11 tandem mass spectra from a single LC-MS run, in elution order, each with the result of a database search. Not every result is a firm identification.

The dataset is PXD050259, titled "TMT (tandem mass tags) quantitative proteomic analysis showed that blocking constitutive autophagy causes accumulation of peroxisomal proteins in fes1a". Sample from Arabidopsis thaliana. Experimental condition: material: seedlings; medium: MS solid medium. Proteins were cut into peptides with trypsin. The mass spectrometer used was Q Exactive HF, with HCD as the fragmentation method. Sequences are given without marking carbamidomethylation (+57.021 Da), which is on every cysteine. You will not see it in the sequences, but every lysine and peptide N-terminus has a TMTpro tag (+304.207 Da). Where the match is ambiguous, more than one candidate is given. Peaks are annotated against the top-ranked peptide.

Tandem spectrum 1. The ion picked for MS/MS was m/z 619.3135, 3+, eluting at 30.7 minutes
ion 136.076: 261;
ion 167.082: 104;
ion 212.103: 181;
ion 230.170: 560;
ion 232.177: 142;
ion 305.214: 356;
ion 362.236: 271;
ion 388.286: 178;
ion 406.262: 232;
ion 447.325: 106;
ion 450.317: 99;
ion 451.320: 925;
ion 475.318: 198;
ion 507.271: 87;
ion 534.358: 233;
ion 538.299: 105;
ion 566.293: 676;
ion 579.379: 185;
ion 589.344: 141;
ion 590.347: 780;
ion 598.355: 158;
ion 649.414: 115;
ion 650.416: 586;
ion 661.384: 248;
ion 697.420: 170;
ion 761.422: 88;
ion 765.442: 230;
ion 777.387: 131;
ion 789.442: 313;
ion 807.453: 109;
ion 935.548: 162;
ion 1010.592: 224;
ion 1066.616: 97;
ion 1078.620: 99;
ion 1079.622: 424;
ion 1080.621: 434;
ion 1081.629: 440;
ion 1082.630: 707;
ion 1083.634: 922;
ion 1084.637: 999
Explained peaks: y1 +K = 451.320; y2 +M[Oxidation] = 598.355; y3 +Y = 761.422; b1 +T = 406.262; b2 +C = 566.293; b4 +PN = 777.387; y2-64 = 534.358; y3-64 = 697.420; a2 = 538.299; Imm-Y = 136.076; cleaved tag = 305.214
Proposed peptide: TCPNSTEYM[Oxidation]K picked at isotope +1
ID confidence: almost certain
Other contenders: none in contention

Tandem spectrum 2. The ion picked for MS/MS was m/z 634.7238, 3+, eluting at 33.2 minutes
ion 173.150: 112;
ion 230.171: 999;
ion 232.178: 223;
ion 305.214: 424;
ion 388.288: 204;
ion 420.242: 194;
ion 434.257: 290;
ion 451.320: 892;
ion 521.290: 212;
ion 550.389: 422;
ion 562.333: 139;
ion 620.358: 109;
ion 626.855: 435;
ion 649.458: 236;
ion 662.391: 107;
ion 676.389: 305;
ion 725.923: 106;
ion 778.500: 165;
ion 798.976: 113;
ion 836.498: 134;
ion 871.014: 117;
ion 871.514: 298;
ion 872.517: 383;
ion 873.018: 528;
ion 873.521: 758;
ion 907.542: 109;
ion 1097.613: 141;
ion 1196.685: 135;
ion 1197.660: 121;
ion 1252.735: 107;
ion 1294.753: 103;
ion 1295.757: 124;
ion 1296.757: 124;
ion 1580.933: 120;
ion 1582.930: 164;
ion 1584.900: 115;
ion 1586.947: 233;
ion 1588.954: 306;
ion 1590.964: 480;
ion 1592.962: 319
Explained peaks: y1 +K = 451.320; y2 +V = 550.389; y3 +V = 649.458; y4 +E = 778.500; y5 +E = 907.542; b1 +E = 434.257; b4^2 +KQE = 562.333; b5^2 +E = 626.855; b6^2 +V = 676.389; b7^2 +V = 725.923; cleaved tag = 305.214
Proposed peptide: EKQEEVVK picked at isotope +1
ID confidence: almost certain
Other contenders: none in contention

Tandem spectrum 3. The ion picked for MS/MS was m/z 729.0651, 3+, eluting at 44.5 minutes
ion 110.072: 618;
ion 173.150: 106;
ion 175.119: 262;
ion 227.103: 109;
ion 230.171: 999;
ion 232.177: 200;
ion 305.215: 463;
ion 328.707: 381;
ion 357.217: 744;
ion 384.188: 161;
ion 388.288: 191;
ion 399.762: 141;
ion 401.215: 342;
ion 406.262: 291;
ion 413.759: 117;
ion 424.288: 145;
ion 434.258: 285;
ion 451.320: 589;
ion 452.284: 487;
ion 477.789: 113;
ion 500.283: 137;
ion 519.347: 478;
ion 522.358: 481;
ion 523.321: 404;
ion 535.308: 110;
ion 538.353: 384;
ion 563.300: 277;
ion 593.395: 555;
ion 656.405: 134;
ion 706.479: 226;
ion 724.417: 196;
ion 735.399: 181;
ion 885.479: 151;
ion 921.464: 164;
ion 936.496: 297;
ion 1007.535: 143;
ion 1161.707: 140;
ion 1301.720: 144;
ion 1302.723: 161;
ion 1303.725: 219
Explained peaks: y1 +R = 175.119; y3 +PE = 401.215; y4 +V = 500.283; y8 = 885.479; b1 +T = 406.262; b2 +L = 519.347; b3 +H = 656.405; b3^2 = 328.707; b4^2 +G = 357.217; b5^2 +L = 413.759; b6^2 +Q = 477.789; y3-17 = 384.188; Imm-H = 110.072; cleaved tag = 305.215
Proposed peptide: TLHGLQNTETANVVPER picked at isotope +2
ID confidence: highly likely
Other contenders: TLHGLQN[Deamidated]TETANVVPER picked at isotope +1 - less likely
Deamidation and a 13C precursor both add about 1 Da.

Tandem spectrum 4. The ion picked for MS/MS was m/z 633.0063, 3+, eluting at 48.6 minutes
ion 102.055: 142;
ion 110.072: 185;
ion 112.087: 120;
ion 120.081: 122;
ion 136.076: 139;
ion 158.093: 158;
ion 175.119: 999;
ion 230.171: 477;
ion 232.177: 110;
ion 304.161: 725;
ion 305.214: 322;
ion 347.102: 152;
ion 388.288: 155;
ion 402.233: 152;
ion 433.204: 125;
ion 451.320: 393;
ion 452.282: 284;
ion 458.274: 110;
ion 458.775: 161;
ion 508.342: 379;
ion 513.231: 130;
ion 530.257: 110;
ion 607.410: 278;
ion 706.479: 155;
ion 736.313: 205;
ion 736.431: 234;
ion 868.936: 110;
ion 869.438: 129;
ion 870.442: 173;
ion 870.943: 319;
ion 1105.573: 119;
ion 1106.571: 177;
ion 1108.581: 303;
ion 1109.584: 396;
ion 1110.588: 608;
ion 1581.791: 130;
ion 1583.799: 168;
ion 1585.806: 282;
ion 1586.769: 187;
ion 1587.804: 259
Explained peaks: y1 +R = 175.119; y2 +E = 304.161; y3 +E = 433.204; y6 +SSE = 736.313; b1 +F = 452.282; y1-17 = 158.093; Imm-E = 102.055; Imm-R-17 = 112.087; Imm-F = 120.081; cleaved tag = 305.214
Proposed peptide: FFKESSEEER picked at isotope +1
ID confidence: almost certain
Other contenders: none in contention

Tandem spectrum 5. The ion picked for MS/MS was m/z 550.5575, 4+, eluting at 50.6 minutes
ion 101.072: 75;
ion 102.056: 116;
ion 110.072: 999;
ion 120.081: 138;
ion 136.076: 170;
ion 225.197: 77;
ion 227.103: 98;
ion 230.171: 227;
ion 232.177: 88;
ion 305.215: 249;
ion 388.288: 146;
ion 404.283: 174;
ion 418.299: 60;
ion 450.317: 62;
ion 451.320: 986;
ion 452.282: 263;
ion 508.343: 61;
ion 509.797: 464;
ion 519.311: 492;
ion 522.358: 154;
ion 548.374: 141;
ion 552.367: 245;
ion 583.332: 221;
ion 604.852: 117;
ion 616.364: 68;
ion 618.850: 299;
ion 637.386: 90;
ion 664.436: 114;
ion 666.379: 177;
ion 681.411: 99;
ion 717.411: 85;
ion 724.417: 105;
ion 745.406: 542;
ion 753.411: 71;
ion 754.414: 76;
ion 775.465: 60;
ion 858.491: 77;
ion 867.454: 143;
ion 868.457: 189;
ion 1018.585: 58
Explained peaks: y1 +K = 451.320; y2 +A = 522.358; y3 +D = 637.386; y4 +S = 724.417; b1 +L = 418.299; b5^2 = 452.282; b6 +D = 1018.585; b6^2 = 509.797; b7^2 +F = 583.332; b8^2 +A = 618.850; Imm-E = 102.056; Imm-H = 110.072; Imm-F = 120.081; cleaved tag = 305.215
Proposed peptide: LRSELDFAHTSDAK picked at isotope +1
ID confidence: almost certain
Other contenders: none in contention

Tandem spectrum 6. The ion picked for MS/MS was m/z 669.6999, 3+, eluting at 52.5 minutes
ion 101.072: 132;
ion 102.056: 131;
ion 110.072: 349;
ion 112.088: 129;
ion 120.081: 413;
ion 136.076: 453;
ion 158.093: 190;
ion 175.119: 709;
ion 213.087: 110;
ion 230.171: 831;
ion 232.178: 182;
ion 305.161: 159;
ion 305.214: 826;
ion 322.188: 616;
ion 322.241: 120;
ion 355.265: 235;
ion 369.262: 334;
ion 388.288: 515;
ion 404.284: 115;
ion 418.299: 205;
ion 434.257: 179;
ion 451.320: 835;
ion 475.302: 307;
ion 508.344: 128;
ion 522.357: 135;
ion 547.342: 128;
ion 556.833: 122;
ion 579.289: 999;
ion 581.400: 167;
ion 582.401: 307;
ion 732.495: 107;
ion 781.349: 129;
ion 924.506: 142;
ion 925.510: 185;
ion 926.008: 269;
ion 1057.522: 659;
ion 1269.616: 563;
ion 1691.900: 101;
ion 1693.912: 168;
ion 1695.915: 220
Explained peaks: y1 +R = 175.119; y2 +F = 322.188; y4 +QE = 579.289; y6 +SD = 781.349; b1^2 +K = 369.262; b3^2 +PD = 475.302; b4^2 +Y = 556.833; y1-17 = 158.093; y2-17 = 305.161; Imm-Q = 101.072; Imm-E = 102.056; Imm-R-17 = 112.088; Imm-F = 120.081; Imm-Y = 136.076; cleaved tag = 305.214
Proposed peptide: KPDYLSDQEFR picked at isotope +1
ID confidence: almost certain
Other contenders: none in contention

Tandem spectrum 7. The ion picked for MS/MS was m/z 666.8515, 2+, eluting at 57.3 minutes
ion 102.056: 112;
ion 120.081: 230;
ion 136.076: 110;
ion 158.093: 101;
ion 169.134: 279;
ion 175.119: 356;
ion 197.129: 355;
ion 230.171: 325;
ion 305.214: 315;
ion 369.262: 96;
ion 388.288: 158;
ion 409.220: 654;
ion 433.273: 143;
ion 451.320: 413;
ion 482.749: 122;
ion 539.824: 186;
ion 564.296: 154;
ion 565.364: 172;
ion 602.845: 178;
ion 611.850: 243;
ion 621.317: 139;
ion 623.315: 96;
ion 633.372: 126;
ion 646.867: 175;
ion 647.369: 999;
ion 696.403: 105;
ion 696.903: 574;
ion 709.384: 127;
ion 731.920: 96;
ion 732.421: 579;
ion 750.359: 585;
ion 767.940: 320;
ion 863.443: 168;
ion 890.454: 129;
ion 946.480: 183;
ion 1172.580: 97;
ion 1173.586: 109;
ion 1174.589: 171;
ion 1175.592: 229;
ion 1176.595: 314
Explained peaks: y1 +R = 175.119; y3 +SF = 409.220; y5 +VD = 623.315; b1 +Q = 433.273; b3 +FE = 709.384; y1-17 = 158.093; Imm-E = 102.056; Imm-F = 120.081; cleaved tag = 305.214
Proposed peptide: QFEVDSFR picked at isotope +1
ID confidence: highly likely
Other contenders: none in contention

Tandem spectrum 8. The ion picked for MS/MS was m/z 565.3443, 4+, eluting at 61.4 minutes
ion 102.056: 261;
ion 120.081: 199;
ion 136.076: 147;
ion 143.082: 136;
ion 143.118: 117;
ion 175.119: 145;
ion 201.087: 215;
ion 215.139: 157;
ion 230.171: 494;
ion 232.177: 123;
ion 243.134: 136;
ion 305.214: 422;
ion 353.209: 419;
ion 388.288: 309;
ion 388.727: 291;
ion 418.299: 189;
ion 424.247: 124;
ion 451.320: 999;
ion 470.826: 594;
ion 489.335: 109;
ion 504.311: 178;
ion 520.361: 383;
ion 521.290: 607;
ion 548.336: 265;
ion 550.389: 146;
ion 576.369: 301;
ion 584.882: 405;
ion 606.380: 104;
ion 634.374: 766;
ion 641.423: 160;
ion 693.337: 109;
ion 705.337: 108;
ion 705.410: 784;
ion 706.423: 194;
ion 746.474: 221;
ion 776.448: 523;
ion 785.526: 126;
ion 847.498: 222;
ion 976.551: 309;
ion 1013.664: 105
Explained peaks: y1 +K = 451.320; y3^2 +GK = 470.826; y4^2 +V = 520.361; y5^2 +E = 584.882; y6^2 +I = 641.423; b2 +SE = 521.290; b3 +I = 634.374; b4 +A = 705.410; b5 +A = 776.448; y5-17^2 = 576.369; a3 = 606.380; int AA = 143.082; int AE = 201.087; int EI-28 = 215.139; int EI = 243.134; Imm-E = 102.056; cleaved tag = 305.214
Proposed peptide: SEIAAAEIEVGKK picked at isotope +1
ID confidence: almost certain
Other contenders: none in contention

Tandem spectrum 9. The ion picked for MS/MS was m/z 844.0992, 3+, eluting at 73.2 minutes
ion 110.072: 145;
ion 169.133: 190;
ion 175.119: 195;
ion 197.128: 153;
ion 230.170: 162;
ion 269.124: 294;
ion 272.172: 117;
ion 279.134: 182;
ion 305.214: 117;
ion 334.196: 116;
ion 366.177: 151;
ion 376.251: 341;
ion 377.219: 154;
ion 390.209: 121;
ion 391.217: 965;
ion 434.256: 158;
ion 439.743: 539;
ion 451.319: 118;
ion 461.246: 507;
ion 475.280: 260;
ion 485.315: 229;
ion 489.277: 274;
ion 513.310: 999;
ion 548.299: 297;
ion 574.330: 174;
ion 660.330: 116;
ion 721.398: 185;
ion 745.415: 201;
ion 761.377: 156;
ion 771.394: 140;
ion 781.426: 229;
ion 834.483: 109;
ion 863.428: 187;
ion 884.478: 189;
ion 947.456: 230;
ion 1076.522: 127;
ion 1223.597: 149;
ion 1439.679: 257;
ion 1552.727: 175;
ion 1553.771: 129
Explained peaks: y1 +R = 175.119; y2 +P = 272.172; y6 = 660.330; y7 +T = 761.377; y8 +W = 947.456; y13 = 1552.727; b1 +A = 376.251; b2 +H = 513.310; b4^2 +PG = 334.196; b5 +N = 781.426; b5^2 = 391.217; b6^2 +P = 439.743; b7^2 +V = 489.277; a2 = 485.315; int PV-28 = 169.133; int PV = 197.128; int PGN = 269.124; int PGNP = 366.177; Imm-H = 110.072; cleaved tag = 305.214
Proposed peptide: AHPGNPVISEFEWTTGETPR picked at isotope +1
ID confidence: almost certain
Other contenders: none in contention

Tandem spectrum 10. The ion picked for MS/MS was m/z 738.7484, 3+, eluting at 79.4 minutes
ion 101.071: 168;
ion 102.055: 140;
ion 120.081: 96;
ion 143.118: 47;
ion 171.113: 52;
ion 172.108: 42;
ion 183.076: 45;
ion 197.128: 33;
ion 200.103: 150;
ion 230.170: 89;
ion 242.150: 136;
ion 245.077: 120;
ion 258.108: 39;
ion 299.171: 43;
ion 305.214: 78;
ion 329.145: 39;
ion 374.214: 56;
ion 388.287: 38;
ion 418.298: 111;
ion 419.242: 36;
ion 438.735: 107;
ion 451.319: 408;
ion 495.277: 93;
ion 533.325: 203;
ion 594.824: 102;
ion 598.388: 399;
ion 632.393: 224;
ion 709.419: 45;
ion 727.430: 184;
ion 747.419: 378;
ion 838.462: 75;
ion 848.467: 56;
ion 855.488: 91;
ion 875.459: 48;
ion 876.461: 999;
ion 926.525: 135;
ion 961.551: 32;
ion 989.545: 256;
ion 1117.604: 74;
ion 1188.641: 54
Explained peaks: y1 +K = 451.319; y2 +F = 598.388; y3 +E = 727.430; y4 +Q = 855.488; y5 +A = 926.525; b1 +I = 418.298; b2 +D = 533.325; b3 +V = 632.393; b4 +D = 747.419; b5 +E = 876.461; b6 +L = 989.545; b7 +Q = 1117.604; b8 +A = 1188.641; y3-18 = 709.419; y4-17 = 838.462; y4-18^2 = 419.242; a5 = 848.467; a6 = 961.551; int AV-28 = 143.118; int AV = 171.113; int QA-28 = 172.108; int QA = 200.103; int LQ = 242.150; int DE = 245.077; int QE = 258.108; int QAV = 299.171; int AQE = 329.145; Imm-Q = 101.071; Imm-E = 102.055; Imm-F = 120.081; cleaved tag = 305.214
Proposed peptide: IDVDELQAVAQEFK picked at isotope +1
ID confidence: almost certain
Other contenders: none in contention

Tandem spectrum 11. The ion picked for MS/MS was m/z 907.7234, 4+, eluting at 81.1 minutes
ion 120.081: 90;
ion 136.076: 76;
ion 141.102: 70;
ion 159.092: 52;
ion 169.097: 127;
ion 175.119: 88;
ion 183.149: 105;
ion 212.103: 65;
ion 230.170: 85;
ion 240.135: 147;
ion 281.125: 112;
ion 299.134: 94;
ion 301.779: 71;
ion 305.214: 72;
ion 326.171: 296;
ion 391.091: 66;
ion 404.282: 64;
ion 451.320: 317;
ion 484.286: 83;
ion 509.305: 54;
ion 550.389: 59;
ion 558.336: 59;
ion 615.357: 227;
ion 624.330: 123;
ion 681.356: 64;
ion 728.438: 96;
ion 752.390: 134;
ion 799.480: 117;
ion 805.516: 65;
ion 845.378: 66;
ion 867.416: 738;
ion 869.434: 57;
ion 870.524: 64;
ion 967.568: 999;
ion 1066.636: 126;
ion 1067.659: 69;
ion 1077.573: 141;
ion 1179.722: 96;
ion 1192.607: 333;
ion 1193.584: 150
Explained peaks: y1 +R = 175.119; y5 = 558.336; y6 +G = 615.357; y7 +L = 728.438; y8 +A = 799.480; y9 +A = 870.524; y10 +P = 967.568; y10^2 = 484.286; y11 +V = 1066.636; y12 +L = 1179.722; b2 +GF = 509.305; b3 +D = 624.330; b4 +G = 681.356; b5 +A = 752.390; b6 +D = 867.416; int PA-28 = 141.102; int PA = 169.097; int PN = 212.103; int PAA = 240.135; int PNS-18 = 281.125; int PNS = 299.134; int DPI = 326.171; int DCD = 391.091; Imm-F = 120.081; cleaved tag = 305.214
Proposed peptide: GFDGADPIDPNSILVEDCDILVPAALGGVINR picked at isotope +1
ID confidence: more likely than not
Other contenders: GFDGADPIDPN[Deamidated]SILVEDCDILVPAALGGVINR - less likely
Deamidation and a 13C precursor both add about 1 Da.